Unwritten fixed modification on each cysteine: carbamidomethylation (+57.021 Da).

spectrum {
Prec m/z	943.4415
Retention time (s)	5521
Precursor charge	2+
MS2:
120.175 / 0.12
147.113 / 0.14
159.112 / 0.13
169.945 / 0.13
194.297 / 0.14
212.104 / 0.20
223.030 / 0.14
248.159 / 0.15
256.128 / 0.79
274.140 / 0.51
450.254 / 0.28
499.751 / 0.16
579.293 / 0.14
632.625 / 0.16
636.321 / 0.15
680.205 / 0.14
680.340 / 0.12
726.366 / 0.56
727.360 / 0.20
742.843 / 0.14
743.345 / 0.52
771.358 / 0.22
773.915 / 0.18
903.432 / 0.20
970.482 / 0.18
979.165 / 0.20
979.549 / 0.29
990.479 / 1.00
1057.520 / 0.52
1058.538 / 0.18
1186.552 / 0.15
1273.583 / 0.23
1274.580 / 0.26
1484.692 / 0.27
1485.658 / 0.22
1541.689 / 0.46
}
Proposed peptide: SSVAGPNSESMIFETTTK [90%]
Chemical formula: C79H128N20O31S
Monoisotopic mass: 1884.8775 Da
Error: -4.8 ppm
Share of listed intensity explained: 54%
From protein: Nuclear pore complex protein Nup133 (NUP133, Q8WUM0)
Protein positions: 492-509
Organism: Homo sapiens
Measured neutral mass: 1884.868 Da
Peak assignments: 147.113 -> y(1), 212.104 -> internal-PN, 248.159 -> y(2), 256.128 -> b(3)-H2O, 274.140 -> b(3), 450.254 -> y(4), 579.293 -> y(5), 726.366 -> y(6), 742.843 -> y(13)++, 771.358 -> y(14)++, 970.482 -> y(8), 1057.520 -> y(9), 1186.552 -> y(10), 1273.583 -> y(11), 1274.580 -> y(11) iso1, 1484.692 -> y(13), 1541.689 -> y(14)

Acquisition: Material from Homo sapiens was analysed. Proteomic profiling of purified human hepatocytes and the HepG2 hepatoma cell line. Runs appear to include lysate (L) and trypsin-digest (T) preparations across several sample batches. Sample details: method: Q Exactive, LC-MS/MS. For these spectra the fragmentation method was HCD.